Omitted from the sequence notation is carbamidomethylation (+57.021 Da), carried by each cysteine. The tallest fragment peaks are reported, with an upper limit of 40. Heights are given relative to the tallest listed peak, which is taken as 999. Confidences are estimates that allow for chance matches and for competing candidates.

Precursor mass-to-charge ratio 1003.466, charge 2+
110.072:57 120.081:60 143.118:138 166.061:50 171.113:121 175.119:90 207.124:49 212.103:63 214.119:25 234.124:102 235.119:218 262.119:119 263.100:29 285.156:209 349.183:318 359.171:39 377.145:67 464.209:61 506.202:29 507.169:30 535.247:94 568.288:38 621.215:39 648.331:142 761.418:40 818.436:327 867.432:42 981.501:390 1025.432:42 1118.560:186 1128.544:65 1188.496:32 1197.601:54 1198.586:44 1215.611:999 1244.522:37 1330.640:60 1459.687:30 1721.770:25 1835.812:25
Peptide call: AVNFDEDPHYGILADSSR, probability 99%
Chemical formula: C87H128N24O31
Intensity explained: 91%
Cleavages seen: 14 of 17
Observed mass: 2004.917 Da
Order not fixed by the main ion series: A1-V2, F4-D5
Assigned peaks:
- 1215.611: y11
- 981.501: y9
- 818.436: y8
- 349.183: y3
- 235.119: internal PH
- 285.156: b3
- 1118.560: y10
- 648.331: y6
- 143.118: a2
- 171.113: b2
- 262.119: internal NF
- 234.124: internal NF-CO
- 535.247: y5
- 175.119: y1
- 377.145: internal NFD
- 464.209: y4
- 120.081: imm(F)
- 1330.640: y12
- 110.072: imm(H)
- 1197.601: y11-H2O
- 207.124: internal PH-CO
- 1198.586: y11-NH3
- 1025.432: b9
- 761.418: y7
- 568.288: internal PHYGI
- 1188.496: b10
- 507.169: internal FDED
- 1459.687: y13
- 1721.770: y15
- 1835.812: y16
- 214.119: internal VN

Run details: Species in the dataset: Spodoptera frugiperda and Trichoplusia ni. Protein cleavage by trypsin. Peaks come from MaxQuant's processed lists, in which most multiply charged fragments are given as 1+.